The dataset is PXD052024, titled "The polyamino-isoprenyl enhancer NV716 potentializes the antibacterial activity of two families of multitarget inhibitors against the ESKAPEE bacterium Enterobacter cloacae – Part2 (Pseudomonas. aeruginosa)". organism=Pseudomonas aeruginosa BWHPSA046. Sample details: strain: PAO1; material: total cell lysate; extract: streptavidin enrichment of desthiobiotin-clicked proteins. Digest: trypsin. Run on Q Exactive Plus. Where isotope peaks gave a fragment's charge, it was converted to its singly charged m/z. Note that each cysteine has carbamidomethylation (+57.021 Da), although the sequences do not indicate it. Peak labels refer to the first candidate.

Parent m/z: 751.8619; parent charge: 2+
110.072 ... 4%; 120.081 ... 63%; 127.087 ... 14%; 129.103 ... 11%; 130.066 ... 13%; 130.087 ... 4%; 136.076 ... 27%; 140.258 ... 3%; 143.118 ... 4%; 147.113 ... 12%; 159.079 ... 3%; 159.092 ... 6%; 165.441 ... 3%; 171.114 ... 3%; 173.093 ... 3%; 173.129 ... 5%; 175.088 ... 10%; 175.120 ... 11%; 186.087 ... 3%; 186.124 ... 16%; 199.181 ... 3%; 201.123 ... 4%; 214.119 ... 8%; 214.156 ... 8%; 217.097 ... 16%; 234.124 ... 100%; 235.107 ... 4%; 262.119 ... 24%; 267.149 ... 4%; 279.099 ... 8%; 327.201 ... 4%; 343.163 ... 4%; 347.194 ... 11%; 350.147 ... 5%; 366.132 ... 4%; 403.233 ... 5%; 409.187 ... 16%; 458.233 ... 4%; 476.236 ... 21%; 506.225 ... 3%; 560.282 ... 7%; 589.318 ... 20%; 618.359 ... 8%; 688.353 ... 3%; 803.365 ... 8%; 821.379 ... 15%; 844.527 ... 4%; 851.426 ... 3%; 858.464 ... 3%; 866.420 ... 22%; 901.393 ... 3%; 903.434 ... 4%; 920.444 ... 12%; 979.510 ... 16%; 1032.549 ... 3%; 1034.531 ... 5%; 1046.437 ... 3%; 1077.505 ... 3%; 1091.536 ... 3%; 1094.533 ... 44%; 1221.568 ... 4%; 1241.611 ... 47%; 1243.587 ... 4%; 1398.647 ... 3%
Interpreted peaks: 147.113 (y1 +K), 347.194 (y3 +AE), 476.236 (y4 +E), 589.318 (y5 +I), 866.420 (y7 +NY), 979.510 (y8 +L), 1094.533 (y9 +D), 1241.611 (y10 +F), 262.119 (b2 +NF), 409.187 (b3 +F), 129.103 (y1-H2O), 130.087 (y1-NH3), 458.233 (y4-H2O), 1077.505 (y9-NH3), 234.124 (a2), 343.163 (int DLN), 506.225 (int DLNY), 120.081 (Imm-F), 136.076 (Imm-Y)
Interpretation: NFFDLNYIEAEK, almost certain, 99%
Molecular formula: C70H99N15O22
Mass error: +0.2 ppm
Protein match: Arginine N-succinyltransferase subunit alpha (astA, P80357)
Species: Pseudomonas aeruginosa
Precursor neutral mass: 1501.709 Da